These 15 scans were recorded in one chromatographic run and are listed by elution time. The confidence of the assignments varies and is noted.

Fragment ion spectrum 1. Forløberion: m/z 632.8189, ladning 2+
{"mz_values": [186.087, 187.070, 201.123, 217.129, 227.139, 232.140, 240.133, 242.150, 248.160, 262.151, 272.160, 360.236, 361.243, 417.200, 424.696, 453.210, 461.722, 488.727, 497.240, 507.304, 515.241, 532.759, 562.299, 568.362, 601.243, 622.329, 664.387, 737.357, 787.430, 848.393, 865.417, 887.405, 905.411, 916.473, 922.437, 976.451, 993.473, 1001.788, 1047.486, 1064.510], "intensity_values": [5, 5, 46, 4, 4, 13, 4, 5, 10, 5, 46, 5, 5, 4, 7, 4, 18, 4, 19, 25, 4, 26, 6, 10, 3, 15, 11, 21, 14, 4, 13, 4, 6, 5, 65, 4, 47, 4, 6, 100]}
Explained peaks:
186.09: GQ internal
201.12: b2
232.14: y2
242.15: VAA internal
272.16: b3
360.24: y3
424.70: y7-NH3++
453.21: y8-NH3++
461.72: y8++
488.73: y9-NH3++
497.24: y9++
507.30: y4
532.76: y10++
622.33: y5
737.36: y6
848.39: y7-NH3
865.42: y7
922.44: y8
976.45: y9-NH3
993.47: y9
1047.49: y10-NH3
1064.51: y10
Candidates:
* TVAAGQDDFKGR (confidence 99%)
Error: +2.0 ppm; Neutral mass: 1263.623 Da

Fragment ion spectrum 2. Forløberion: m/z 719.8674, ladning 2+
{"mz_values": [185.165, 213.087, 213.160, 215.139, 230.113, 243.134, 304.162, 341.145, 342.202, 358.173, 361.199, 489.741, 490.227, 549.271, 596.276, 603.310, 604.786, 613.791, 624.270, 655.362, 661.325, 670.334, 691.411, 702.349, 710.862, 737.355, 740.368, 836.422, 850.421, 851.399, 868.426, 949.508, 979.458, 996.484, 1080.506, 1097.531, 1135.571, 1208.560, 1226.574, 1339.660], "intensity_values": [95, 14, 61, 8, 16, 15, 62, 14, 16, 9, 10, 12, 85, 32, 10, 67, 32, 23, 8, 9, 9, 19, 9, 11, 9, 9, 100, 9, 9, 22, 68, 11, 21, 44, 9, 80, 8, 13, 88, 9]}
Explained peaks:
185.17: a2
213.16: b2
215.14: LE-CO internal
230.11: TQ internal
243.13: LE internal
304.16: y2
342.20: b3
358.17: TQQ internal
489.74: y8-H2O++
490.23: y4
549.27: y9++
603.31: y5
604.79: y10-H2O++
613.79: y10++
661.33: y11-H2O++
670.33: y11++
710.86: prec-H2O++
740.37: y6
836.42: b7
850.42: y7-H2O
851.40: y7-NH3
868.43: y7
949.51: b8
979.46: y8-NH3
996.48: y8
1080.51: y9-NH3
1097.53: y9
1135.57: b10
1208.56: y10-H2O
1226.57: y10
1339.66: y11
Candidates:
* VLETQQHLGEER (confidence 99%)
Error: -0.7 ppm; Neutral mass: 1437.720 Da

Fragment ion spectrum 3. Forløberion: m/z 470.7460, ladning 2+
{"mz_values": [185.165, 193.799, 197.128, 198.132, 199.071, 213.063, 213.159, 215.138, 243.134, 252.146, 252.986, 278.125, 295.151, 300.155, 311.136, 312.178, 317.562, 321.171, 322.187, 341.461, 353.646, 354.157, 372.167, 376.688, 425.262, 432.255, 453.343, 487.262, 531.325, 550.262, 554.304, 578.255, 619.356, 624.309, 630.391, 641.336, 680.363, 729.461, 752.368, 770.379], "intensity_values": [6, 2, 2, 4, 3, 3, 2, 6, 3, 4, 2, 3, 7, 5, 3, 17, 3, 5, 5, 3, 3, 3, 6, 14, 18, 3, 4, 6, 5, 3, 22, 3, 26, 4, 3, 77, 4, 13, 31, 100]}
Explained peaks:
215.14: IE-CO internal
243.13: IE internal
295.15: y2-NH3
300.16: b3
312.18: y2
321.17: y5++
376.69: y6-H2O++
425.26: y3
554.30: y4
624.31: y5-NH3
641.34: y5
752.37: y6-H2O
770.38: y6
Candidates:
* GIESELHR (confidence 99%)
Error: +0.1 ppm; Neutral mass: 939.477 Da

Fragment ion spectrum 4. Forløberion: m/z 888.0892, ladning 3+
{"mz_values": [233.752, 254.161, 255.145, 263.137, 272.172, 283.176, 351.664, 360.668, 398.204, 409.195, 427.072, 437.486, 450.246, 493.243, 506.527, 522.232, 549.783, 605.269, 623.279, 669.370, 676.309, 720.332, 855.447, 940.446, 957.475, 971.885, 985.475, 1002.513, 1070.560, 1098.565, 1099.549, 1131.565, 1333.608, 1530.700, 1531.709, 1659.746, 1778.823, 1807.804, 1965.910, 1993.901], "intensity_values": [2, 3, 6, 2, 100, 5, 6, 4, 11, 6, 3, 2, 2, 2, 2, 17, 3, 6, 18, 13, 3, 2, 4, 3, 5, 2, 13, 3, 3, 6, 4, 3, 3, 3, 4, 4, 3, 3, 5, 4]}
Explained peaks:
254.16: y2-H2O
255.15: y2-NH3
272.17: y2
283.18: PGK internal
351.66: b6-H2O++
360.67: b6++
398.20: PGKD internal
409.20: b7++
493.24: b9++
522.23: b4
549.78: b10++
605.27: b5-H2O
623.28: b5
669.37: y6
720.33: b6
855.45: y7
957.48: a9
985.48: b9
1002.51: y8
1070.56: a10
1098.57: b10
1131.57: y9
1333.61: y11
1530.70: b14
1531.71: b14 iso1
1659.75: b15
Candidates:
* RSYDTPPPALTESDEFWPGKDPR as its M+1 isotope (confidence 99%)
Neutral mass: 2661.246 Da (M+1 peak)

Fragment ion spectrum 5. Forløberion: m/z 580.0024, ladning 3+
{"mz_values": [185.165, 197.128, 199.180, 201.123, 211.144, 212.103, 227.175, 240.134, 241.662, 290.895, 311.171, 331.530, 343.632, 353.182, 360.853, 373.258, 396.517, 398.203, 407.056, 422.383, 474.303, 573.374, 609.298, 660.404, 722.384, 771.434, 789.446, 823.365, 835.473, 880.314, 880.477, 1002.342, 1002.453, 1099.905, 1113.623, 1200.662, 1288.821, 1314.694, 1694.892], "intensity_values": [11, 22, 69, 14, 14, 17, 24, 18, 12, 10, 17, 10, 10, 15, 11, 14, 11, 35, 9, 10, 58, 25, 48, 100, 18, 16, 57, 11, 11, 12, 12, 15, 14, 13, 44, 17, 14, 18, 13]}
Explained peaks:
197.13: PV internal
199.18: a2
201.12: VT internal
211.14: IP internal
212.10: PN internal
227.18: b2
311.17: PVN internal
373.26: y3
398.20: PVNS internal
474.30: y4
573.37: y5
609.30: PVNSPN internal
660.40: y6
771.43: y7-H2O
789.45: y7
835.47: b8
1113.62: y10
1200.66: y11
1314.69: y12
Candidates:
* IIPVNSPNIESVTVVR as its M+1 isotope (confidence 99%)
Neutral mass: 1736.985 Da (M+1 peak)

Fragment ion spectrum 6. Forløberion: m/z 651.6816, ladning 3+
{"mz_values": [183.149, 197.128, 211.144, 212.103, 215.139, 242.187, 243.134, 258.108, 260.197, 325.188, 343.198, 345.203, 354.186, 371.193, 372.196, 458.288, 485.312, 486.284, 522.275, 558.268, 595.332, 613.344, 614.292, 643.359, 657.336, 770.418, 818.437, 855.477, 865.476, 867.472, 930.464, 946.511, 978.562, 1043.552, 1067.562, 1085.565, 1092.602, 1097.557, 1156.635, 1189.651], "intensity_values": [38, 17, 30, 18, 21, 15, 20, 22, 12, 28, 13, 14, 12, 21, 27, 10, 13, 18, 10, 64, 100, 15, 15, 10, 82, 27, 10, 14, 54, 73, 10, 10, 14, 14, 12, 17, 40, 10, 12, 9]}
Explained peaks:
183.15: PL-CO internal
197.13: LT-H2O internal
211.14: PL internal
215.14: LT internal
242.19: b2
243.13: EL internal
558.27: y4
595.33: b5-H2O
613.34: b5
657.34: y5
770.42: y6
855.48: b7
867.47: y7
1067.56: b9-H2O
1085.57: b9
1097.56: y9
Candidates:
* LKAYHELTEPLVGYYR as its M+1 isotope (confidence 90%)
Neutral mass: 1952.023 Da (M+1 peak)

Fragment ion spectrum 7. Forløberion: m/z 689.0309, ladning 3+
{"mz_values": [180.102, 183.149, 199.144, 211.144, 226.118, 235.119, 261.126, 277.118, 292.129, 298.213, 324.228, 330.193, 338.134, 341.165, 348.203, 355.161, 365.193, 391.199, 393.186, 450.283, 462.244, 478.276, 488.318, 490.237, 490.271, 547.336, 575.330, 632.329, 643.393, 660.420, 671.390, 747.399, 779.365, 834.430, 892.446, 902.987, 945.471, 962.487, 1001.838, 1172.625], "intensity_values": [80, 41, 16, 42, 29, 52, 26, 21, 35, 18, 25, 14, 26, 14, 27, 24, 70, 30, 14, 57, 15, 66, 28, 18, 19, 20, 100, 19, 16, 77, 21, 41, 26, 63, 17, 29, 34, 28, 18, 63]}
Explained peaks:
261.13: b2
324.23: LPL internal
348.20: HLP internal
365.19: y7-H2O++
488.32: y4
632.33: PHFHL internal
747.40: y7
779.37: b6
834.43: y8
892.45: b7
962.49: y9
1172.63: y11
Candidates:
* IM[+15.9949]PHFHLPLQSGSDTVLR as its M+1 isotope (confidence 90%)
Neutral mass: 2064.071 Da (M+1 peak)

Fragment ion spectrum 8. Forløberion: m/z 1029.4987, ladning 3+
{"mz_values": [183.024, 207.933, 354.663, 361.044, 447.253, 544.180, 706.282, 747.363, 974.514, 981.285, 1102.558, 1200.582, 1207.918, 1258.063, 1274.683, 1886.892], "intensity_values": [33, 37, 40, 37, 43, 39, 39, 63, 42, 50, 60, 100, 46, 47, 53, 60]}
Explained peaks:
447.25: y5
747.36: y8
1102.56: b10
1200.58: y12
Candidates:
* YGRPLAESVESISFYADPEQVNDAGATAK as its M+1 isotope (confidence 60%)
Neutral mass: 3085.474 Da (M+1 peak)

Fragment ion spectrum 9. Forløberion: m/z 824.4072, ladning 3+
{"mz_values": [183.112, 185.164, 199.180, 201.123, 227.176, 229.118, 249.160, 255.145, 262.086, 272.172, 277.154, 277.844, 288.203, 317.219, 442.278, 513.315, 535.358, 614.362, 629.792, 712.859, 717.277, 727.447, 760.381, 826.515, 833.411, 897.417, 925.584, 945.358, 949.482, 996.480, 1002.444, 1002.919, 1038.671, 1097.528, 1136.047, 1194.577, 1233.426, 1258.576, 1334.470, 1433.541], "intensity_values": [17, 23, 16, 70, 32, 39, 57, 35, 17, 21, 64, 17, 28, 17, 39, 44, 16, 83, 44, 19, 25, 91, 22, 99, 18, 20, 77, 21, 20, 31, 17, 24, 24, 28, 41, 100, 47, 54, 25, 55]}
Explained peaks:
183.11: b2-H2O
201.12: b2
229.12: DI internal
255.15: y2-NH3
272.17: y2
442.28: y4
513.32: y5
614.36: y6
727.45: y7
826.52: y8
925.58: y9
945.36: b9
949.48: y18++
1038.67: y10
1136.05: y22++
1433.54: b14
Candidates:
* VTGSNDYADTANSDIVVITAGLPR plus a sodium ion in place of a proton (+21.982 Da), site not determined (confidence 40%)
Neutral mass: 2470.200 Da

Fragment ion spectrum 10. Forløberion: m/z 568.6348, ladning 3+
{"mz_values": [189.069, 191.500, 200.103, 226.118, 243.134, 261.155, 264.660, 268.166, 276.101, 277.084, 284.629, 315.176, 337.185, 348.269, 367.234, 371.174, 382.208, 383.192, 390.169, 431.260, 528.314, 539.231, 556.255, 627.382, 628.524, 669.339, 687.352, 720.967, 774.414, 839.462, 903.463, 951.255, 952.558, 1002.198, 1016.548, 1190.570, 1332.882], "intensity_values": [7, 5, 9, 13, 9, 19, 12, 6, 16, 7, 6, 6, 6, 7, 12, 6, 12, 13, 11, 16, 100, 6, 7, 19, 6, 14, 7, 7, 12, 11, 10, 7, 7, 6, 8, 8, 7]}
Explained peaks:
189.07: b2
243.13: IE internal
261.16: y2
264.66: y5++
268.17: PGL internal
276.10: b3
277.08: EM[+15.9949] internal
367.23: VPGL internal
371.17: b4-H2O
382.21: PGLN internal
390.17: IEM[+15.9949] internal
431.26: y4
528.31: y5
556.26: b6-H2O
627.38: y6
669.34: b7-H2O
687.35: b7
774.41: y7
839.46: y8-CH4SO
903.46: y8
1016.55: y9
Candidates:
* MGSIQGLIEM[+15.9949]VPGLNK as its M+1 isotope (confidence 99%)
Neutral mass: 1702.883 Da (M+1 peak)

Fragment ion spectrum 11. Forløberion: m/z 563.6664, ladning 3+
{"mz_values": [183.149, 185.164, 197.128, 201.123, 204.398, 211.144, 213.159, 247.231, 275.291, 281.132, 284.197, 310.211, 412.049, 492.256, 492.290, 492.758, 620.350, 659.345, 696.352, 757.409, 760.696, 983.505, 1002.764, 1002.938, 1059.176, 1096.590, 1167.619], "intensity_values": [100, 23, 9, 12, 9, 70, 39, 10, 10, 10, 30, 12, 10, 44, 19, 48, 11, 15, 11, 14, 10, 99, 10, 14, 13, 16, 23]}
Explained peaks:
183.15: a2
185.16: LV-CO internal
211.14: b2
213.16: LV internal
284.20: LVA internal
310.21: b3
492.26: y8++
492.29: y4
492.76: y8++ iso1
620.35: y5
757.41: y6
983.51: y8
1096.59: y9
1167.62: y10
Candidates:
* PLVLVALPEHQGLFR (confidence 99%)
Error: +0.0 ppm; Neutral mass: 1687.977 Da

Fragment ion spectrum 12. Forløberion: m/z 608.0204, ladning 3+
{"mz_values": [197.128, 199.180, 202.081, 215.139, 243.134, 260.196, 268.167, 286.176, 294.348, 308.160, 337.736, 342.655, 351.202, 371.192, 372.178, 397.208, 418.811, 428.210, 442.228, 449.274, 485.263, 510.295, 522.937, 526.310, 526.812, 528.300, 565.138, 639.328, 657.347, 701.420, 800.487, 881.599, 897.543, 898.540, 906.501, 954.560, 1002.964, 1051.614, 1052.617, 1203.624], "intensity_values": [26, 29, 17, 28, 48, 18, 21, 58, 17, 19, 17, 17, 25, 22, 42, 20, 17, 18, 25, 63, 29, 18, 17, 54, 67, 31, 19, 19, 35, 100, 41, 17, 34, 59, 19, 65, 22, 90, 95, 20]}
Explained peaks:
197.13: PV internal
215.14: LE-CO internal
243.13: LE internal
260.20: y2
268.17: b3-H2O
286.18: b3
351.20: PGPV internal
371.19: QEL internal
372.18: LEE internal
397.21: ELPG internal
428.21: VAQE internal
442.23: AQEL internal
449.27: y8++
485.26: LLEE internal
510.30: b5-H2O
526.31: y10++
526.81: y10++ iso1
528.30: b5
639.33: b6-H2O
657.35: b6
701.42: y6
800.49: y7
897.54: y8
898.54: y8 iso1
906.50: b9-H2O
954.56: y9
1051.61: y10
1052.62: y10 iso1
Candidates:
* TALLEELPGPVAQELIK as its M+1 isotope (confidence 98%)
Neutral mass: 1821.039 Da (M+1 peak)

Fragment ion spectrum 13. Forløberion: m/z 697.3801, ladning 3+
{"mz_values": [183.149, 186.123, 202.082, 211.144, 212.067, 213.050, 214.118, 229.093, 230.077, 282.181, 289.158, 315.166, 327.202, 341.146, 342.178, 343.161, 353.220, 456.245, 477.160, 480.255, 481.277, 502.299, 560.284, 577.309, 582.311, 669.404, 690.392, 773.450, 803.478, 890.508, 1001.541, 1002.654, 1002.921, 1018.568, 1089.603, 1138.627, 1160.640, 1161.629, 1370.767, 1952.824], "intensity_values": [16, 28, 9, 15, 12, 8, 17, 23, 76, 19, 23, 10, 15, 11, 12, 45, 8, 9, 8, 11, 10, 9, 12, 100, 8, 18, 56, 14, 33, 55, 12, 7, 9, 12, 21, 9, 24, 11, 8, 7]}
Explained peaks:
183.15: PL-CO internal
202.08: a2
211.14: PL internal
212.07: b2-H2O
213.05: b2-NH3
230.08: b2
282.18: PLA internal
289.16: y5++
315.17: a3
343.16: b3
353.22: PLAA internal
456.25: b4
480.26: y4
481.28: PLAAQ internal
560.28: y5-NH3
577.31: y5
690.39: y6
803.48: y7
890.51: y8
1018.57: y9
1089.60: y10
1160.64: y11
1370.77: y13
Candidates:
* N[+0.9840]NIIYTPLAAQSILPGFTR (confidence 60%)
* NN[+0.9840]IIYTPLAAQSILPGFTR (confidence 35%)
Same sequence; the site is what is uncertain.
Neutral mass: 2089.118 Da

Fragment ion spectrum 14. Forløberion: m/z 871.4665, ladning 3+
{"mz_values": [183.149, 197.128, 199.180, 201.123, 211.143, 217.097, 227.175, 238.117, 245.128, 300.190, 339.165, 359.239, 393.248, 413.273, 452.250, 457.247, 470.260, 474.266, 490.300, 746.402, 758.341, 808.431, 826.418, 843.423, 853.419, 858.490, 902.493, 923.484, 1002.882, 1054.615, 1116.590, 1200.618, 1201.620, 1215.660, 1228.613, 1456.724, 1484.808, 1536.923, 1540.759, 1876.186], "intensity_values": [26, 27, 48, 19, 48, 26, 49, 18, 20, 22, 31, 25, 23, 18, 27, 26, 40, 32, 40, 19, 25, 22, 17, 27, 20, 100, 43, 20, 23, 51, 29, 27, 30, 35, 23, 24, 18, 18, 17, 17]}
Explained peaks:
217.10: b2-H2O
452.25: PVPSA internal
470.26: PSATI internal
858.49: y8
1054.62: y10
1200.62: a10
1201.62: a10 iso1
1228.61: b10
1456.72: b12
1540.76: b13-NH3
Candidates:
* FSAPFFREFVVETPVPSATIIEK as its M+1 isotope (confidence 60%)
Neutral mass: 2611.378 Da (M+1 peak)

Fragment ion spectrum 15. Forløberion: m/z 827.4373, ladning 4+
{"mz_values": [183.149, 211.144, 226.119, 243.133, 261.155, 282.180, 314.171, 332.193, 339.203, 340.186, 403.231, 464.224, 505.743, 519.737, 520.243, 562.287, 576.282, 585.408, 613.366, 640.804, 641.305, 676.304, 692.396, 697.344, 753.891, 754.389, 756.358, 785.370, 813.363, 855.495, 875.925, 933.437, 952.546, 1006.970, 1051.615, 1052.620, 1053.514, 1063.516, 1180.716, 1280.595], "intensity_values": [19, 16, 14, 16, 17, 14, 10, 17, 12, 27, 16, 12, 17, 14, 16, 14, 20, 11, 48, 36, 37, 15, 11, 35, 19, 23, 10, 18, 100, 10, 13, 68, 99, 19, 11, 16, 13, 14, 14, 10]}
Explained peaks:
183.15: PL-CO internal
211.14: PL internal
226.12: PQ internal
243.13: IE internal
261.16: y3
282.18: PLA internal
332.19: y4
339.20: PQI internal
340.19: PLE internal
403.23: y5
519.74: b8++
520.24: b8++ iso1
576.28: b9++
613.37: y7
640.80: b10++
641.31: b10++ iso1
676.30: b5
697.34: b11++
753.89: b12++
754.39: b12++ iso1
785.37: a6
813.36: b6
855.50: y9
875.93: b14++
933.44: b15++
952.55: y10
1006.97: b16++
1051.62: y11
1052.62: y11 iso1
1063.52: b17++
1280.60: b10
Candidates:
* FNREEHPQIELIEDDFLKVPLEPLAAGGK as its M+2 isotope (confidence 99%)
Neutral mass: 3305.720 Da (M+2 peak)

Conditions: organism=Chlorobaculum tepidum TLS. Experimental condition: material: whole cell lysate; time: 40 hours post incubation. Digestion protease: trypsin. The fragments were produced by HCD.